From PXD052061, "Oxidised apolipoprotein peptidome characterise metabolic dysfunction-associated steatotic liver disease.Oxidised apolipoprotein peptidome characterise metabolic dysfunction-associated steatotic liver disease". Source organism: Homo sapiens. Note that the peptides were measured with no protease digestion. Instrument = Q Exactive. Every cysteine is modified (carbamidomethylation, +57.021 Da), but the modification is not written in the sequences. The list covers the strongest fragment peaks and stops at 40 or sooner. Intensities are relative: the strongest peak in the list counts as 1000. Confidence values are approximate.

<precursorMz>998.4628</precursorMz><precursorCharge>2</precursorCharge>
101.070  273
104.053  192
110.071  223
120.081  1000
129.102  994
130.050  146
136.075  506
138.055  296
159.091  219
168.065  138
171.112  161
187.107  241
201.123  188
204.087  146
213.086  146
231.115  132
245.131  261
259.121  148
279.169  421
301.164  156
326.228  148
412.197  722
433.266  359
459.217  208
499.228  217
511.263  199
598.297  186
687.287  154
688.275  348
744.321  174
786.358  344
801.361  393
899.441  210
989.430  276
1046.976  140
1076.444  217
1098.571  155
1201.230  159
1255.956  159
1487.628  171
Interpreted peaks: Imm-Q at 101.070, Imm-M at 104.053, Imm-F at 120.081, Imm-W at 159.091, a2 at 201.123, y2 at 279.169, internal-PWQ at 412.197, internal-SPWQ at 499.228, internal-PWQV at 511.263, b7 at 688.275, b8 at 801.361, b10 at 989.430, b11 at 1076.444, b14 at 1487.628
Candidate peptides:
1. VEGSDAEIGMSPWQVMLF (90%)
Error: -0.4 ppm
Share of listed intensity explained: 44%
Backbone bonds with an ion: 6 of 17
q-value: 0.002
Order not fixed by the main ion series: V1-E7, G9-M10, P12-Q14, V15-M16, L17-F18